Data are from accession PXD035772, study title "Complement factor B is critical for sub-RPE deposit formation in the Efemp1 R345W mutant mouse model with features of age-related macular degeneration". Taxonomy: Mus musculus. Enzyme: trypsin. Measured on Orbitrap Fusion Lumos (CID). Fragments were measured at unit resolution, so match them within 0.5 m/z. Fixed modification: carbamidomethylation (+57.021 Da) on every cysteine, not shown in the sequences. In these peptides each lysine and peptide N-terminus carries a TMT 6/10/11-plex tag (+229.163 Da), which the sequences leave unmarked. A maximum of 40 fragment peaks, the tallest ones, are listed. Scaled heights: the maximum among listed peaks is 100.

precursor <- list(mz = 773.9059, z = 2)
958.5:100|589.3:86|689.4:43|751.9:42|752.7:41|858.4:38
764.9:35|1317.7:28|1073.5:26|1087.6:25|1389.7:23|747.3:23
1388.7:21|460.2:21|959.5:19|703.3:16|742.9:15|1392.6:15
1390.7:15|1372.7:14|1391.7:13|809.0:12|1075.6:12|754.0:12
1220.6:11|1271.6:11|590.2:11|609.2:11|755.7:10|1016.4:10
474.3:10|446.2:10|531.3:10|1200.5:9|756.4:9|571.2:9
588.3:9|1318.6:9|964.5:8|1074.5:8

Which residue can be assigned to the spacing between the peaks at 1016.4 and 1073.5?
Measured gap 57.1 versus residue mass 57.0: a match to glycine (G).

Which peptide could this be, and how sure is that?
* PFGGTPGDELATR 99%

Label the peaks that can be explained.
446.2: a2 | 460.2: y4 | 474.3: b2 | 531.3: b3 | 571.2: y5-H2O or b4-NH3 | 588.3: b4 | 589.3: y5 | 590.2: y5 iso1 | 689.4: b5 | 764.9: precursor-H2O^2+ | 858.4: y8 | 958.5: b8 | 959.5: y9 | 1016.4: y10 | 1073.5: y11 | 1074.5: y11 iso1 | 1087.6: b9 | 1200.5: b10 | 1220.6: y12 | 1271.6: b11 | 1372.7: b12

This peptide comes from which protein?
ARF GTPase-activating protein GIT1 (Git1, Q68FF6), residues 527 to 539.

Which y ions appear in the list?
y4, y5, y8, y9, y10, y11 and y12.